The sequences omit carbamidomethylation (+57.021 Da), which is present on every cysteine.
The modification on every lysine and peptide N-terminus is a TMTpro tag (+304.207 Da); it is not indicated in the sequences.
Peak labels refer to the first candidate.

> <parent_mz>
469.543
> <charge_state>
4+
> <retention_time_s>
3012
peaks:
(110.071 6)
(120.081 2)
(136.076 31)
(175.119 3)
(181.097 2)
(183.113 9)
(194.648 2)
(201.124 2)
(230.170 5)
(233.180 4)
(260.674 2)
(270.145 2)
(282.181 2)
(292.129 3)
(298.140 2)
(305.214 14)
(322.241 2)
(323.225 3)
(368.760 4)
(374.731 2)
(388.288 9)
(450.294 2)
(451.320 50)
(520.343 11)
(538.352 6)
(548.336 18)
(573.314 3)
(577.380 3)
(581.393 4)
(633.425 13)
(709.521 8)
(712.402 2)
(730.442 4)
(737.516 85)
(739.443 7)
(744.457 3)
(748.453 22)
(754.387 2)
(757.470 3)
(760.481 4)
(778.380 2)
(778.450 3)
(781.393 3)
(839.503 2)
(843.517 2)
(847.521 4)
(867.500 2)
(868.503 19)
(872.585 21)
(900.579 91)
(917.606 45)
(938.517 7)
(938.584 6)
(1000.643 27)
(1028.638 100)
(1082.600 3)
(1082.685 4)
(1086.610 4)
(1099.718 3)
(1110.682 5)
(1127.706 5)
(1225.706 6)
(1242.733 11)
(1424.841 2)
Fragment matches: y1 +K = 451.32; y2 +S(-18.01) = 520.34; y2 2+ = 260.67; y3 +L = 633.43; y4 +D = 748.45; y4 2+ = 374.73; y5 +V = 847.52; b1 +K = 737.52; b2 +Y = 900.58; b3 +Q = 1028.64; b4 +V = 1127.71; b5 +D = 1242.73; b7 +LS(-18.01) = 1424.84; y4-H2O = 730.44; b4-NH3 = 1110.68; b5-NH3 = 1225.71; a1 = 709.52; a2 = 872.59; a3 = 1000.64; a4 = 1099.72; int(LS(-18.01)) = 183.11; int(YQ) = 292.13; int(DLS(-18.01)) = 298.14; immonium Y = 136.08; intact tag = 305.21
Plausible peptides:
- KYQVDLS(-18.01)K (0.85)
PTMs: dehydration on S7
Molecular formula: C68[13C]21H146N14[15N]6O22
Theoretical neutral mass: 1874.1447 Da
Intensity explained: 72%
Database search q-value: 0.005
Source protein: Sodium/potassium-transporting ATPase subunit alpha-2 (Atp1a2, P06686)
Location: 52-59
Taxon: Rattus norvegicus
Precursor neutral mass: 1874.143 Da

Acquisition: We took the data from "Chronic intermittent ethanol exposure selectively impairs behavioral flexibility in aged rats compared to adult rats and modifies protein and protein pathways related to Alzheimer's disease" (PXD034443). Sample source (organism): Rattus norvegicus. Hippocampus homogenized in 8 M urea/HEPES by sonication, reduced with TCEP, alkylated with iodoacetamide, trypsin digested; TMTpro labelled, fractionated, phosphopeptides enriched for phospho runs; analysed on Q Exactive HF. Recorded for this sample: material: hippocampus; time: aged (70 weeks old at start); tmt mix: ethanol gavage and water gavage rats; fraction: 15. Proteolysis was carried out with trypsin. Instrument for these spectra: Q Exactive HF.